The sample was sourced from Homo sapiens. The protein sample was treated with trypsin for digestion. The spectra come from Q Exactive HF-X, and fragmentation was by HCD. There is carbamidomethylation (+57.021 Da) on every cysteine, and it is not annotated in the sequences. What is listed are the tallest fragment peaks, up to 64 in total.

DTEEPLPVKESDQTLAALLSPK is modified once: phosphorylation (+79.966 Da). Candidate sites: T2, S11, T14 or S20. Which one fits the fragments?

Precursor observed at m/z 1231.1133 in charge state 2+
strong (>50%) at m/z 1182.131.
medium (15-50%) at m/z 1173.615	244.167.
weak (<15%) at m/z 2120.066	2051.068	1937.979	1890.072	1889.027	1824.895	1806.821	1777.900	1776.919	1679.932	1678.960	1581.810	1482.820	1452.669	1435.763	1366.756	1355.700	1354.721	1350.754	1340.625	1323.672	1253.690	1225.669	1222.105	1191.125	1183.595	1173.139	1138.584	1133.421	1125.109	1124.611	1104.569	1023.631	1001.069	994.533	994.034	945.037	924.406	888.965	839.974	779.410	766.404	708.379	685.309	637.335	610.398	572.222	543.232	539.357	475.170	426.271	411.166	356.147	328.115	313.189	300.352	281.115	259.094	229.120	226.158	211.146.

Modified at S20: DTEEPLPVKESDQTLAALLS(ph)PK. Supporting ion data: y3 at 411.166, y6 at 708.379 and b17 at 1824.895. Fit: S20, not T14. ion(s): y3 at 411.166, y6 at 708.379 and b12 at 1340.625 | fits: S20 | does not fit: S11. The ion evidence from y3 at 411.166, y16(2+) at 888.965 and y16 at 1776.919 matches a modified S20 and not a modification on T2.

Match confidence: confident, 99%
Fragment matches: 244.17 (y2 +PK); 411.17 (y3 +S(ph)); 637.34 (y5 +LL); 708.38 (y6 +A); 779.41 (y7 +A); 1323.67 (y12); 1776.92 (y16); 888.97 (y16(2+)); 994.03 (y18(2+) +PL); 475.17 (b4); 572.22 (b5 +P); 685.31 (b6 +L); 1340.63 (b12); 1824.90 (b17); 1937.98 (b18 +L); 2051.07 (b19 +L); 226.16 (y2-18); 313.19 (y3-98); 426.27 (y4-98); 539.36 (y5-98); 610.40 (y6-98); 1023.63 (y10-98); 1104.57 (y10-17); 1354.72 (y13-98); 1482.82 (y14-98); 1678.96 (y16-98); 839.97 (y16-98(2+)); 945.04 (y18-98(2+)); 1124.61 (y21-98(2+)); 328.12 (b3-18); 1182.13 (parent-98(2+)); 1222.11 (parent-18(2+)); 211.15 (int(PL)); 259.09 (int(EE)); 356.15 (int(EEP)); 994.53 (y18(2+) M+1); 1125.11 (y21-98(2+) M+1)